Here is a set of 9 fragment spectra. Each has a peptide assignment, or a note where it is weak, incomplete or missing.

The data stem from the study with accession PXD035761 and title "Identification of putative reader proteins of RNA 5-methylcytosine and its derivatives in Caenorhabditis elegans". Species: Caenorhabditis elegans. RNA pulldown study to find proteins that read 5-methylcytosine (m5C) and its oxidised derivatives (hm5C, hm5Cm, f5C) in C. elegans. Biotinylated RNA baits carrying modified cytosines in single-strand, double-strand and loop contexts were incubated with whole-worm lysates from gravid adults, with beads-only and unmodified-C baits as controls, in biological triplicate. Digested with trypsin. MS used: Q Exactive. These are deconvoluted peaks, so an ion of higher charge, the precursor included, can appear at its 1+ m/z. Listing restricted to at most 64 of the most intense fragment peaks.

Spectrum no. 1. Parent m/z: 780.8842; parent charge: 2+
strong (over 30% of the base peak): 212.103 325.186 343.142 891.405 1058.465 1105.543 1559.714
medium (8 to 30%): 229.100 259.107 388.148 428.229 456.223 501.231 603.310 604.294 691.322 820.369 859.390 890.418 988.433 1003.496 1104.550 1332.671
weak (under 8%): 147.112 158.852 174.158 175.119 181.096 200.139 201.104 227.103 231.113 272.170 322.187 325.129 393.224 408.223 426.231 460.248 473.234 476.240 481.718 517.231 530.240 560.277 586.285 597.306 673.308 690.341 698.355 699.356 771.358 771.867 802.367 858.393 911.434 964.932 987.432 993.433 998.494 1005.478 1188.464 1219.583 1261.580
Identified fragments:
- 147.112: y1
- 201.104: a2
- 229.100: b2
- 325.129: b3-H2O
- 325.186: int PNI
- 343.142: b3
- 426.231: int PNIT
- 428.229: a4
- 456.223: b4
- 586.285: y6-H2O
- 604.294: y6
- 673.308: y7-H2O
- 691.322: y7
- 771.867: p-H2O^2
- 802.367: y8-H2O
- 820.369: y8
- 891.405: y9
- 1105.543: y11
- 1332.671: y13
Potential peptides:
1) MPNITLAESPSGTN(deam)K (probable, 90%)

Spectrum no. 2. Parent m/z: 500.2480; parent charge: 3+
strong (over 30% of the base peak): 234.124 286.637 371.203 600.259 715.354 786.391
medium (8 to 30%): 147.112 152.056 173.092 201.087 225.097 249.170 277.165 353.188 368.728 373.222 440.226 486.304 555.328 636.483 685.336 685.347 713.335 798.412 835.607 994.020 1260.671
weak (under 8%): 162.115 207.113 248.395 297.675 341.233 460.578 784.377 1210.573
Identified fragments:
- 147.112: y1
- 225.097: int HS
- 249.170: a2
- 277.165: b2
- 353.188: y3-H2O
- 371.203: y3
- 440.226: b3
- 555.328: y5
- 600.259: b4
- 715.354: y6
- 784.377: b6
- 786.391: y7
Potential peptides:
1) (+26)-LHYC(cam)IAC(cam)AIHSK (probable, 90%)

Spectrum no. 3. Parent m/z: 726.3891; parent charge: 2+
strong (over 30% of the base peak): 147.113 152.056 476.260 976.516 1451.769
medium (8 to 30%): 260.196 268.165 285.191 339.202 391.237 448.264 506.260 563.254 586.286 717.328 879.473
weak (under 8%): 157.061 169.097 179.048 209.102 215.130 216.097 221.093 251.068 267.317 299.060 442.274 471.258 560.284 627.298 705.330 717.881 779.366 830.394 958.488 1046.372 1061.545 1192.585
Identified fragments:
- 147.113: y1
- 169.097: b2
- 209.102: int AH
- 260.196: y2
- 268.165: b3
- 339.202: b4
- 391.237: y3
- 448.264: a5
- 471.258: int PPYI
- 476.260: b5
- 506.260: y4
- 586.286: int PPYIN(deam)
- 717.328: int PPYIN(deam)M
- 717.881: p-NH3^2
- 879.473: y7
- 976.516: y8
- 1061.545: b10
- 1192.585: b11
- 1451.769: p
Potential peptides:
1) APVAHPPYIN(deam)MIK (secure, 98%)

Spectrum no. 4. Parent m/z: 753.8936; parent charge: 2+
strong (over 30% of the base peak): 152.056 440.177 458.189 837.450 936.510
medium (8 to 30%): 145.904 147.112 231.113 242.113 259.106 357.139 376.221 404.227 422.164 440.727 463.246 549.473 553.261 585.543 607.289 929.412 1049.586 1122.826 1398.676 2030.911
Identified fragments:
- 147.112: y1
- 242.113: b2
- 357.139: b3
- 376.221: y3
- 440.177: b4-H2O
- 458.189: b4
- 463.246: y4
- 553.261: b5-H2O
- 837.450: y7
- 936.510: y8
- 1049.586: y9
Potential peptides:
1) (fo)-VNDTIVFNISTQK (probable, 90%)

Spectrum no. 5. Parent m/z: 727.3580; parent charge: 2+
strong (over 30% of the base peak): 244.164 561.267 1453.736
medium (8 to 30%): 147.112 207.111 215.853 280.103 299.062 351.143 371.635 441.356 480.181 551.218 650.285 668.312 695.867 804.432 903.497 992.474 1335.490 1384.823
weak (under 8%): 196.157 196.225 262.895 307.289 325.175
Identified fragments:
- 147.112: y1
- 244.164: y2
- 280.103: b2
- 351.143: b3
- 480.181: b4
- 551.218: b5
- 561.267: int PTQYA
- 650.285: b6
- 804.432: y7
- 903.497: y8
Potential peptides:
1) (fo)-HNAEAVPTQYAPK (probable, 90%)

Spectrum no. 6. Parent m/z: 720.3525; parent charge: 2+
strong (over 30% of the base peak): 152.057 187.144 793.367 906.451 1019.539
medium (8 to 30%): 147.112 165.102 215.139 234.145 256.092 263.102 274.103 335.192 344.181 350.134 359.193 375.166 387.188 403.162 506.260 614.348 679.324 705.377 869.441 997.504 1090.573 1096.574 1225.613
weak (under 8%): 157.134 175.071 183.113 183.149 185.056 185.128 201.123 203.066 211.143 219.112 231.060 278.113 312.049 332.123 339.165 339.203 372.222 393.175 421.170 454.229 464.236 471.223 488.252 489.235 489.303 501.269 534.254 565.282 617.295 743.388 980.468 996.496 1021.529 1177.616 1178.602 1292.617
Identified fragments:
- 147.112: y1
- 157.134: int AI-CO
- 175.071: int N(deam)S-CO
- 185.056: int N(deam)S-H2O
- 185.128: int AI
- 203.066: int N(deam)S
- 234.145: y2
- 256.092: int N(deam)SA-H2O
- 263.102: b2
- 274.103: int N(deam)SA
- 332.123: b3-H2O
- 335.192: y3
- 350.134: b3
- 387.188: int N(deam)SAI
- 393.175: a4
- 403.162: b4-H2O
- 421.170: b4
- 464.236: y4
- 501.269: y9-H2O^2
- 506.260: a5
- 534.254: b5
- 565.282: y5
- 679.324: y6
- 793.367: y7
- 906.451: y8
- 1019.539: y9
- 1090.573: y10
Potential peptides:
1) FN(deam)SAILNNTETSK (secure, 99%)

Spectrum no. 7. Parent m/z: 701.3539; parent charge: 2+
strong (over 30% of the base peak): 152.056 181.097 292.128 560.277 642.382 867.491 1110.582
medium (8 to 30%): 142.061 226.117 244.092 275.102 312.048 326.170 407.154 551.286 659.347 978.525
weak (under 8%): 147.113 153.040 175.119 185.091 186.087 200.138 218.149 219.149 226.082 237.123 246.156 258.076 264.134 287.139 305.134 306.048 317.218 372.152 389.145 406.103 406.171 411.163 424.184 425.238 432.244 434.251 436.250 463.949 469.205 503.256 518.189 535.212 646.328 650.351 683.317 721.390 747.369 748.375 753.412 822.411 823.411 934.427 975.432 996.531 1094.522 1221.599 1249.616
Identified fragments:
- 147.113: y1
- 200.138: y2-H2O
- 218.149: y2
- 226.117: int PQ
- 244.092: int NQ(deam)
- 264.134: a2
- 275.102: b2-NH3
- 292.128: b2
- 317.218: y3
- 326.170: int PLD
- 372.152: int QNQ(deam)
- 389.145: b3-NH3
- 406.171: b3
- 425.238: int PLDV
- 432.244: y4
- 434.251: y8^2
- 469.205: int QNQ(deam)P
- 518.189: b4-NH3
- 535.212: b4
- 642.382: y6
- 650.351: int PQPLDV
- 753.412: y7-NH3
- 867.491: y8
- 978.525: y9-H2O
- 996.531: y9
- 1110.582: y10
- 1221.599: y11-NH3
Potential peptides:
1) YQNQ(deam)PQPLDVAK (probable, 85%)
2) YQN(deam)QPQPLDVAK (outside chance, 10%)

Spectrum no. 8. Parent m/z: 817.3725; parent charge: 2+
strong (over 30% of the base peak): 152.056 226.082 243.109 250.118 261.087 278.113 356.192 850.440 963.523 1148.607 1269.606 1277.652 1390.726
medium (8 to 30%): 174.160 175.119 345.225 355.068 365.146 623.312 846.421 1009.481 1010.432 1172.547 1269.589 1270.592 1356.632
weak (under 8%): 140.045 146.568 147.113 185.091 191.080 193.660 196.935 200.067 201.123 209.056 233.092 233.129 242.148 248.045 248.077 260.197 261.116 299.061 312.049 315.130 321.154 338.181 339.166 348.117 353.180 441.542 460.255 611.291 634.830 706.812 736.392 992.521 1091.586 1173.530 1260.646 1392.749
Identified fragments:
- 147.113: y1
- 250.118: a2
- 260.197: y2
- 261.087: b2-NH3
- 278.113: b2
- 348.117: b3-NH3
- 365.146: b3
- 846.421: y7
- 1009.481: y8
- 1172.547: y9
- 1269.606: y10
- 1356.632: y11
Potential peptides:
1) NYSPYYNT(fo)IDDLK (favoured, 80%)

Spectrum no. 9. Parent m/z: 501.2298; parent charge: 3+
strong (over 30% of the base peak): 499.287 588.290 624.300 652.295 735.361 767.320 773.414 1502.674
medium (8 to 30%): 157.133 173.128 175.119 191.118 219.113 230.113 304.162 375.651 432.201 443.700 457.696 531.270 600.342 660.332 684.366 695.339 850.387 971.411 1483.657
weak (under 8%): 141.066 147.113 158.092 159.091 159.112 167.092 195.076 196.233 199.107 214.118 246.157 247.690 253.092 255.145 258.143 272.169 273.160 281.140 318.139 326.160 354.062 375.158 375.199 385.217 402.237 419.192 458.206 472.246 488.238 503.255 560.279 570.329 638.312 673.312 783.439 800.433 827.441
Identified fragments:
- 158.092: y1-NH3
- 159.091: Imm-W
- 175.119: y1
- 255.145: y2-NH3
- 272.169: y2
- 304.162: int FGV
- 318.139: b4-NH3^2
- 326.160: b2-NH3
- 375.158: b5-H2O^2
- 375.651: b5-NH3^2
- 419.192: int DFGV
- 432.201: y3
- 457.696: b6^2
- 531.270: y4
- 588.290: y5
- 624.300: a4
- 652.295: b4
- 735.361: y6
- 767.320: b5
- 850.387: y7
- 971.411: b7
Potential peptides:
1) WRDH(cam)DFGVC(cam)PR (favoured, 70%)